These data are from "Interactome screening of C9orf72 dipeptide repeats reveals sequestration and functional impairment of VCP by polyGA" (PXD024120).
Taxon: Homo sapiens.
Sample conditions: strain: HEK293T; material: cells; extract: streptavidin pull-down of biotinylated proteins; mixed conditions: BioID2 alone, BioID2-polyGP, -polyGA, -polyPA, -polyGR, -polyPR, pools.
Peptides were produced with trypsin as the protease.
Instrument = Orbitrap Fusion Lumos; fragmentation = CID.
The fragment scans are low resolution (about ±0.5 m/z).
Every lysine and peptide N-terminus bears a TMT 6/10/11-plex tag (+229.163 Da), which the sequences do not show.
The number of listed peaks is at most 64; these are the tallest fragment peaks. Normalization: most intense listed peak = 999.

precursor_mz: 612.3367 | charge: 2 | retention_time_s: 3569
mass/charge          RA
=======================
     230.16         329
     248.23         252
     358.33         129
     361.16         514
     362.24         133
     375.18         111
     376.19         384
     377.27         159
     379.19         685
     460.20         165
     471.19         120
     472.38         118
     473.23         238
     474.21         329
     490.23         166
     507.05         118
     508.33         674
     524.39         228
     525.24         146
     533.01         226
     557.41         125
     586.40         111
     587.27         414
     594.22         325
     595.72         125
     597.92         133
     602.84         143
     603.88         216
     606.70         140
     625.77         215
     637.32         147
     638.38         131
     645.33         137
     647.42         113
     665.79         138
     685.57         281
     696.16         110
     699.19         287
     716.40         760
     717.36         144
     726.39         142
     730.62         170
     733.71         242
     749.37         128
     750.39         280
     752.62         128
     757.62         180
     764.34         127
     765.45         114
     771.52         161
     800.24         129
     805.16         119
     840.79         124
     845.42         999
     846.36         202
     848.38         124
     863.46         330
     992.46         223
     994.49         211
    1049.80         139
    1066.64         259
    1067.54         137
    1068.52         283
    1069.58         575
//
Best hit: MILEEFGR 99%
Mods: only the fixed ones | Monoisotopic mass: 1222.6583 Da | Precursor error: +0.5 ppm | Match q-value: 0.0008 | Neutral mass: 1222.659 Da
Ions assigned: [(845.42, "b5"), (716.40, "b4"), (379.19, "y3"), (508.33, "y4"), (361.16, "b1"), (587.27, "b3"), (376.19, "y6 2+"), (863.46, "y7"), (474.21, "b2"), (750.39, "y6"), (992.46, "b6"), (490.23, "y4-H2O"), (637.32, "y5"), (717.36, "b4 M+1"), (362.24, "b1 M+1")]